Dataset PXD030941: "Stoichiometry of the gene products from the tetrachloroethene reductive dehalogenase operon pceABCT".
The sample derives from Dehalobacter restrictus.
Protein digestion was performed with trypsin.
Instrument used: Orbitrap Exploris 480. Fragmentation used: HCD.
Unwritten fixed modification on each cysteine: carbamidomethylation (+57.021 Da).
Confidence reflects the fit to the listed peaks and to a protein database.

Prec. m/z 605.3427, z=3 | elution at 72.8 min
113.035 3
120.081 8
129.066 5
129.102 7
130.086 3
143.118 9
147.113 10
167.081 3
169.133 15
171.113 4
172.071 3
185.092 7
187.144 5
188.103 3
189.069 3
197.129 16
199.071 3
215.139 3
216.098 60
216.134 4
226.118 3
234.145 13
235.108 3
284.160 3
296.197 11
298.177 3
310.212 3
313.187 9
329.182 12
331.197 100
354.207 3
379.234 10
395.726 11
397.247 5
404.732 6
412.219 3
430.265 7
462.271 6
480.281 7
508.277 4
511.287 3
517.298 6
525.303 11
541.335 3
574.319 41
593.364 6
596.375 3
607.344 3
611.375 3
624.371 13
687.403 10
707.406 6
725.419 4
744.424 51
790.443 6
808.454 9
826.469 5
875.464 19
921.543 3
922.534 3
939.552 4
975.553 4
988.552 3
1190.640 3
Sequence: TNLPVVTTLMGIGSVPSK
Probability: 99%
Elemental formula: C80H140N20O25S; Precursor error: +2.4 ppm; Explained intensity: 84%; Backbone bonds with an ion: 15 of 17; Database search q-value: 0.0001; Protein: Acetolactate synthase (ilvB, A0A857DJV9); Measured neutral mass: 1813.006 Da
Explained peaks: 129.10: y1-H2O; 130.09: y1-NH3; 143.12: internal GI-CO; 147.11: y1; 167.08: internal PS-H2O; 169.13: internal PV-CO; 171.11: internal GI; 185.09: internal PS; 187.14: internal TL-CO; 188.10: a2; 189.07: internal MG; 197.13: internal PV; 199.07: b2-NH3; 215.14: internal TL; 216.10: b2; 216.13: y2-H2O; 234.15: y2; 284.16: internal SVP; 296.20: internal PVV; 310.21: internal LPV; 313.19: y3-H2O; 329.18: b3; 331.20: y3; 397.25: internal PVVT; 430.27: y4; 508.28: b5-NH3; 517.30: y5; 525.30: b5; 574.32: y6; 596.38: a6; 607.34: b6-NH3; 611.38: internal PVVTTL; 624.37: b6; 687.40: y7; 707.41: b7-H2O; 725.42: b7; 744.42: y8; 808.45: b8-H2O; 826.47: b8; 875.46: y9; 921.54: b9-H2O; 939.55: b9; 988.55: y10; 1190.64: y12